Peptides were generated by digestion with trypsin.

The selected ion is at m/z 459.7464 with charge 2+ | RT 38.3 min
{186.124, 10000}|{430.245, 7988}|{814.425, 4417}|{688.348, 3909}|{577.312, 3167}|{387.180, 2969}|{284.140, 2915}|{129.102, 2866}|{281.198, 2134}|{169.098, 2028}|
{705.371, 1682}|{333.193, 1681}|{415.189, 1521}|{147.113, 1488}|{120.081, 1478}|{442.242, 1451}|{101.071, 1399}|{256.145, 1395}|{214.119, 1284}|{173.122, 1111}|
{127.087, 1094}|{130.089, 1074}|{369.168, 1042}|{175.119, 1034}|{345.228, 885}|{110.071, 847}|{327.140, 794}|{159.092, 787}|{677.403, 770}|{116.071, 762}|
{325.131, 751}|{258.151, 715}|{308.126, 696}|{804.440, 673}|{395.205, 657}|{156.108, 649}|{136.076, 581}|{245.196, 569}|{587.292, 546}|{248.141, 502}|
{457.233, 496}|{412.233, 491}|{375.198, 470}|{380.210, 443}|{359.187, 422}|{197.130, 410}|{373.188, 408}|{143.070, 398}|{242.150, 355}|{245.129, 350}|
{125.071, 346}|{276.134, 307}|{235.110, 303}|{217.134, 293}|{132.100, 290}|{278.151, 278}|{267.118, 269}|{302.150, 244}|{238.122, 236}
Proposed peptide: NVQFPWK
Certainty: firm
Formula: C45H63N11O10
Cleavages seen: 6 of 6
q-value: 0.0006
Order taken from the database: none
Fragment annotation:
y1	147.113
y2	333.193
y3	430.245
y4	577.312
y5	705.371
y6	804.440
b2	214.119
y1-H2O	129.102
y3-H2O	412.233
y5-NH3	688.348
a2	186.124
internal-FP-CO	217.134
internal-FP	245.129
internal-QF-CO	248.141
internal-PW-CO	256.145
internal-QF	276.134
internal-PW	284.140
internal-QFP	373.188
imm Q	101.071
imm F	120.081
imm W	159.092